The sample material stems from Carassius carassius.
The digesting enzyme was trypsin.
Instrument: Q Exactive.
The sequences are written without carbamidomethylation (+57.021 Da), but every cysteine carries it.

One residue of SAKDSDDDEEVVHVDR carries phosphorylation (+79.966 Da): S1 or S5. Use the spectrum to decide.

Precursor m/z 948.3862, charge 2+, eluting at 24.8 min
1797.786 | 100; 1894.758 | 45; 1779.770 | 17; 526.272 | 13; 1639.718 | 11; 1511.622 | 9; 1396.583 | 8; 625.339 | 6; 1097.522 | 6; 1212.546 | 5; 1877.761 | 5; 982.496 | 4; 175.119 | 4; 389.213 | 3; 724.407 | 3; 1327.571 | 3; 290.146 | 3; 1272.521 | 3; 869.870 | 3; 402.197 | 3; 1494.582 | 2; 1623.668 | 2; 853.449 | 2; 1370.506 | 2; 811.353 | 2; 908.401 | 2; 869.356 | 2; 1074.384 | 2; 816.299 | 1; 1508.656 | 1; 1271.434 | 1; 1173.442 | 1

b4 at 402.197, y14²⁺ at 869.356 and y12 at 1494.582: consistent with S5, not with S1. Modification site S5, peptide SAKDS(ph)DDDEEVVHVDR.

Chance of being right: 0.99
Identified fragments:
ion	m/z
y1	175.119
y2	290.146
y3	389.213
b4	402.197
y4	526.272
y5	625.339
y6	724.407
b8-H3PO4	816.299
y7	853.449
y14²⁺	869.356
y8	982.496
b10-H3PO4	1074.384
y9	1097.522
b11-H3PO4	1173.442
y10	1212.546
b11	1271.434
b12-H3PO4	1272.521
y11	1327.571
b12	1370.506
y12-H3PO4	1396.583
y12	1494.582
b14-H3PO4	1508.656
y13-H3PO4	1511.622
b15-H3PO4	1623.668
y14-H3PO4	1639.718